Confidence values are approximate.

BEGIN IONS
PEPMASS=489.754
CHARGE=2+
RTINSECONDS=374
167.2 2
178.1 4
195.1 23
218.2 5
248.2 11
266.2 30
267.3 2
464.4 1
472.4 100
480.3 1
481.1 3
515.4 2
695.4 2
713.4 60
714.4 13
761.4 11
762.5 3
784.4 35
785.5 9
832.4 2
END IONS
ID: GHAPTPAEAK (0.99)
Modified residues: none
Chemical formula: C42H67N13O14
Intensity explained: 66%
Backbone bonds with an ion: 4 of 9
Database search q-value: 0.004
Species: Magallana gigas
Observed mass: 977.493 Da
Termini: one end was not made by the enzyme
Peak assignments: 167.2 [a2], 178.1 [b2-NH3], 195.1 [b2], 218.2 [y2], 248.2 [b3-H2O], 266.2 [b3], 695.4 [y7-H2O], 713.4 [y7], 714.4 [y7 isotope], 761.4 [b8], 762.5 [b8 isotope], 784.4 [y8], 785.5 [y8 isotope], 832.4 [b9]

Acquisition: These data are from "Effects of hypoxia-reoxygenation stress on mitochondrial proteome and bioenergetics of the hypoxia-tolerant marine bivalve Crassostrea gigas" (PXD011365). Material from Magallana gigas was analysed. The sample: material: gill mitochondria. The enzyme used for digestion was trypsin. For these spectra the fragmentation method was CID. The fragment scans are low resolution (about ±0.5 m/z).